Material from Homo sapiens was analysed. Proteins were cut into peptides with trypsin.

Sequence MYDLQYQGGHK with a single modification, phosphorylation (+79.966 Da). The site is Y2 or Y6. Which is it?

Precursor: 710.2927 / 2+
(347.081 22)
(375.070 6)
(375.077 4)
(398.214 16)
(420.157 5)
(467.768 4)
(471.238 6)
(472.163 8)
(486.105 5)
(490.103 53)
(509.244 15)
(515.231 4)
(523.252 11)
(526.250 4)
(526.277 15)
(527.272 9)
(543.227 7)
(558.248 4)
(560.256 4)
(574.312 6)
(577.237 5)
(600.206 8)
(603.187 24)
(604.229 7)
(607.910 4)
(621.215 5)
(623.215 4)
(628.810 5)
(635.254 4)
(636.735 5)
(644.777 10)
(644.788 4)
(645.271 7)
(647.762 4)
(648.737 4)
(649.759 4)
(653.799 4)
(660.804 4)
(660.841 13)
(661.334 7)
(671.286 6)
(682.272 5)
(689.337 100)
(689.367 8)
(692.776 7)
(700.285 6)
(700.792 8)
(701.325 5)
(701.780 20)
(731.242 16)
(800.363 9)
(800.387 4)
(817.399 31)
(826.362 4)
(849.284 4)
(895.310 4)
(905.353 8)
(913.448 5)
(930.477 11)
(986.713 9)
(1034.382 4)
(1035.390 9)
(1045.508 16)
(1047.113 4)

On the basis of b3 at 490.103, y6 at 689.337 and y7 at 817.399, the site that fits is Y2, not Y6. It sits on Y2: MY[Phospho]DLQYQGGHK.

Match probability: 99%
Peak labels: 347.081 -> a2, 375.077 -> b2, 398.214 -> y4, 490.103 -> b3, 509.244 -> y5-NH3, 523.252 -> y9^2, 526.277 -> y5, 600.206 -> internal-Y[Phospho]DLQ, 603.187 -> b4, 644.777 -> y10^2, 689.337 -> y6, 701.780 -> prec-NH3^2, 731.242 -> b5, 800.363 -> y7-NH3, 817.399 -> y7, 913.448 -> y8-NH3, 930.477 -> y8, 1045.508 -> y9